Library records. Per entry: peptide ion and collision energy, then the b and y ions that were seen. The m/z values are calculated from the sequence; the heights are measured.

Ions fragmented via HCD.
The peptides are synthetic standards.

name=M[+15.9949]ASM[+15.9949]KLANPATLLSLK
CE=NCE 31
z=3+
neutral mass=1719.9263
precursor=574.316
m/e,int [%],Annotation
147.11,16,y1
219.08,17,b2
260.20,9,y2
306.11,2,b3
347.23,18,y3
347.67,2,b6++
383.19,3,b7++
421.77,64,y8++
440.21,8,b8++
453.15,2,b4
460.31,19,y4
488.73,7,b9++
573.40,15,y5
581.24,6,b5
634.90,4,y12++
674.44,73,y6
694.33,7,b6
708.42,2,y13++
745.48,30,y7
751.93,13,y14++
765.36,22,b7
787.45,4,y15++
842.53,100,y8
879.41,19,b8
956.58,14,y9
1027.61,11,y10
1140.70,6,y11

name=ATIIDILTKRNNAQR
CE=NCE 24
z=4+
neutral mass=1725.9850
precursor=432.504
m/e,int [%],Annotation
173.09,52,b2
175.12,2,y1
187.61,1,y3++
286.18,1,b3
296.17,1,y7+++
303.18,1,y2
329.85,1,y8+++
367.55,3,y9+++
374.21,1,y3
379.70,2,y6++
405.24,27,y10+++
443.58,24,y11+++
443.75,4,y7++
475.61,2,b13+++
481.28,93,y12+++
488.26,1,y4
494.28,14,y8++
514.29,1,b5
518.97,100,y13+++
550.82,12,y9++
552.66,21,y14+++
602.30,1,y5
607.36,9,y10++
627.37,1,b6
664.87,46,y11++
712.91,1,b13++
721.42,23,y12++
777.96,1,y13++

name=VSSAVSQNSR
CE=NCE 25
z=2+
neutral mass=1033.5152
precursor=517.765
m/e,int [%],Annotation
175.12,10,y1
187.11,21,b2
345.18,21,b4
591.28,100,y5
690.35,75,y6
761.39,13,y7
848.42,49,y8
935.45,14,y9

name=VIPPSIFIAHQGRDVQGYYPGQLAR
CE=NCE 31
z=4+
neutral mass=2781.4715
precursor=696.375
m/e,int [%],Annotation
175.12,6,y1
213.16,2,b2
246.16,1,y2
310.21,29,b3
321.19,19,y6++
359.24,2,y3
402.72,4,y7++
407.27,1,b4
487.30,2,y4
494.30,1,b5
511.28,1,b14+++
544.32,6,y5
576.79,1,y10++
586.99,1,b16+++
606.00,3,b17+++
607.38,2,b6
615.64,3,y16+++
639.32,2,y17+++
641.37,47,y6
660.35,3,b18+++
677.02,1,y18+++
726.04,3,y19+++
763.73,4,y20+++
766.42,3,b14++
790.40,11,y14++
792.75,6,y21+++
804.44,8,y7
825.10,100,y22+++
854.43,12,y15++
857.45,3,y23+++
908.50,4,b17++
922.96,20,y16++
958.48,25,y17++
967.50,2,y8
990.03,4,b18++
1015.02,11,y18++
1024.52,5,y9
1071.56,2,b19++
1088.56,13,y19++
1145.10,2,y20++
1152.58,2,y10
1188.61,6,y21++
1237.14,4,y22++
1251.65,2,y11

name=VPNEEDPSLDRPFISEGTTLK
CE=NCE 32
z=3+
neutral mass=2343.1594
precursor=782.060
m/e,int [%],Annotation
147.11,10,y1
197.13,7,b2
260.20,7,y2
311.17,3,b3
361.24,5,y3
440.21,3,b4
462.29,1,y4
519.31,5,y5
546.80,1,y10++
624.85,7,y11++
626.79,1,b11++
648.36,1,y6
682.36,3,y12++
684.28,8,b6
735.39,6,y7
738.91,2,y13++
805.40,1,b14++
830.95,100,y15++
848.47,2,y8
848.91,1,b15++
868.37,1,b8
888.46,15,y16++
913.43,1,b16++
941.94,1,b17++
952.98,14,y17++
992.47,1,b18++
1017.50,16,y18++
1042.99,1,b19++
1074.53,30,y19++
1092.59,4,y10
1123.05,5,y20++
1248.69,2,y11
1660.89,1,y15

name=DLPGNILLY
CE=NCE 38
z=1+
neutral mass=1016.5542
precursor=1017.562
m/e,int [%],Annotation
182.08,17,y1
229.12,18,b2
295.17,15,y2
383.19,22,b4
497.24,100,b5
610.32,68,b6
723.40,18,b7